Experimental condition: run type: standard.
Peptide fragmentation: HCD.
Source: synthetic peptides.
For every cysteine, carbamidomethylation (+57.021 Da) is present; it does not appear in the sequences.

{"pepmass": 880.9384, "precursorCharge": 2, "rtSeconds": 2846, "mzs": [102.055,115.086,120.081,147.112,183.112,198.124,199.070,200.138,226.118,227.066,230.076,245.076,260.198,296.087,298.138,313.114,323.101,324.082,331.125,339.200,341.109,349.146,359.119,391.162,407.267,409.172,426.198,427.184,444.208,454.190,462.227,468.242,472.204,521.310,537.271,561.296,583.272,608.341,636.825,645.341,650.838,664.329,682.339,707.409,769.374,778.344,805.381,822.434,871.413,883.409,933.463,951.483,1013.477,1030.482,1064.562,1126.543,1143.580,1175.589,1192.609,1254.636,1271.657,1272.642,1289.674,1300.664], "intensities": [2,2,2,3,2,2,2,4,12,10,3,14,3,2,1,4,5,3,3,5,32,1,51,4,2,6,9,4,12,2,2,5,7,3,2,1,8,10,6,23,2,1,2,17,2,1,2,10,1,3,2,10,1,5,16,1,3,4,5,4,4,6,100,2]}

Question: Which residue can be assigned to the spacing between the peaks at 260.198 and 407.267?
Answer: Spacing 147.069 -> phenylalanine (F), residue mass 147.068.

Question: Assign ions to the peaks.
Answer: 147.112 y1; 260.198 y2; 407.267 y3; 521.310 y4; 608.341 y5; 707.409 y6; 822.434 y7; 951.483 y8; 1064.562 y9; 1192.609 y10; 1289.674 y11; 645.341 y11^2; 245.076 b2; 359.119 b3; 472.204 b4; 933.463 y8-18; 1175.589 y10-17; 1271.657 y11-18; 1272.642 y11-17; 636.825 y11-17^2; 227.066 b2-18; 341.109 b3-18; 454.190 b4-18; 102.055 a1; 331.125 a3; 444.208 a4; 198.124 internal PQ-28; 226.118 internal PQ; 230.076 internal DN; 339.200 internal IPQ; 468.242 internal PQLE; 583.272 internal PQLED; 682.339 internal PQLEDV; 120.081 imm F

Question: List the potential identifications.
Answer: EDNIPQLEDVSNFLK, 99%

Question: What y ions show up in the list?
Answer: y1, y2, y3, y4, y5, y6, y7, y8, y9, y10 and y11.

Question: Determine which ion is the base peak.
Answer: m/z 1289.674 is y11: the last 11 residues (PQLEDVSNFLK), charge 1+.

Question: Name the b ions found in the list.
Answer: b2, b3 and b4.

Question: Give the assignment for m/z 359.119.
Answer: m/z 359.119 is b3: the first 3 residues (EDN), charge 1+.